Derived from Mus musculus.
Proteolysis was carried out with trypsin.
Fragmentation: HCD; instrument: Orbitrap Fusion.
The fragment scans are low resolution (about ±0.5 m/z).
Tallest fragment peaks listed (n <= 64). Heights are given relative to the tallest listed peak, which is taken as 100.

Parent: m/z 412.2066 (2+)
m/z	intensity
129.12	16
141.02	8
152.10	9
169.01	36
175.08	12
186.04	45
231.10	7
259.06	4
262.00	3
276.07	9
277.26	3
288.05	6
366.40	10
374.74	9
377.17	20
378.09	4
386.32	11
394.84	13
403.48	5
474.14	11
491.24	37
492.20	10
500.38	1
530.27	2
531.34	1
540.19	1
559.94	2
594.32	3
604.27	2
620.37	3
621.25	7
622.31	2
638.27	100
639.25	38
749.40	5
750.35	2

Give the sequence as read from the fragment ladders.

Converting the precursor at m/z 412.2066 (2+) to neutral mass gives 822.399 Da.

Starting from water plus a proton (19.018), the y series reads from the C-terminus:
y1 175.08: +156.06 = R
y2 276.07: +100.99 = T
y3 377.17: +101.10 = T
y4 491.24: +114.07 = N
y5 638.27: +147.03 = F
Remainder from the last y ion to MH+: 185.14 = possibly A + N, or G + K/Q (order not shown)

Partial sequence: (185.14 Da)FNTTR.

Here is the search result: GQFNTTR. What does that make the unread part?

185.14 Da is GQ, whose residues add up to 185.080.
Peptide mass: 822.398 Da (calculated).

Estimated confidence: 0.99
Fragment matches: {"y1": 175.08, "y2": 276.07, "y3": 377.17, "y4": 491.24, "y5": 638.27, "b2": 186.04, "y2-NH3": 259.06, "y4-NH3": 474.14, "y5-H2O": 620.37, "y6-NH3": 749.40, "y6-H2O 2+": 374.74, "b2-NH3": 169.01, "b5-H2O": 530.27, "y3 M+1": 378.09, "y4 M+1": 492.20, "y5 M+1": 639.25, "y6-NH3 M+1": 750.35}